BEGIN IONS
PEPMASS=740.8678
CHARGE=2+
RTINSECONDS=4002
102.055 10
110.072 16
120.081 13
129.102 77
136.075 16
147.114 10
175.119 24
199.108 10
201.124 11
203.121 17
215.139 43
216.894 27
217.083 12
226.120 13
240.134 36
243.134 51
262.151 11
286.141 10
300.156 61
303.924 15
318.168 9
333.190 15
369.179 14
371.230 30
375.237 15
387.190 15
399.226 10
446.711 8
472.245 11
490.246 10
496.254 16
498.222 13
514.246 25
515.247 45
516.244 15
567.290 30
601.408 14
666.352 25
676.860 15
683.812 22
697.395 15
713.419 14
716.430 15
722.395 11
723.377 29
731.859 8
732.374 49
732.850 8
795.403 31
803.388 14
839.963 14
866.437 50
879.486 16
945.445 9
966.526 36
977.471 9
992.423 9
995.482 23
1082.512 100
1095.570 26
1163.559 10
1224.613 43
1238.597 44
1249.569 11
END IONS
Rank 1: LEGVSEAEVAYASR
Estimated confidence: 99%
Modified residues: none
Molecular formula: C63H101N17O24
Monoisotopic mass: 1479.7205 Da
Mass error: +0.3 ppm
Protein: Collagen alpha-4(VI) chain (Col6a4, A2AX52)
Position in protein: 2165-2178
Taxon: Mus musculus
Observed mass: 1479.721 Da
Residues the ladder does not order: L1-E2
What each peak is:
- 1082.512: y10
- 300.156: b3
- 243.134: b2
- 866.437: y8
- 1238.597: y12
- 215.139: a2
- 795.403: y7
- 567.290: y5
- 371.230: a4
- 666.352: y6
- 175.119: y1
- 995.482: y9
- 136.075: immonium Y
- 496.254: y4
- 333.190: y3
- 217.083: internal SE
- 262.151: y2
- 286.141: internal EGV
- 102.055: immonium E
- 399.226: b4
- 1163.559: y11-H2O
- 977.471: y9-H2O
- 731.859: precursor-H2O^2
Another precursor seems to contribute: EKEESYDLILSR, charge 2, m/z 741.38; its peaks: y3 375.237, b3 387.190, y5 601.408, y6 716.430, y8 966.526, y9 1095.570, y10 1224.613

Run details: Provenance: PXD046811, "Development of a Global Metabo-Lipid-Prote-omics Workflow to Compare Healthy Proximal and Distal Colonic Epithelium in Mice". Species: Mus musculus. Experimental condition: genotype: wild type; health: healthy. Protease: trypsin. Fragment spectra were generated by HCD and measured on Q Exactive HF-X.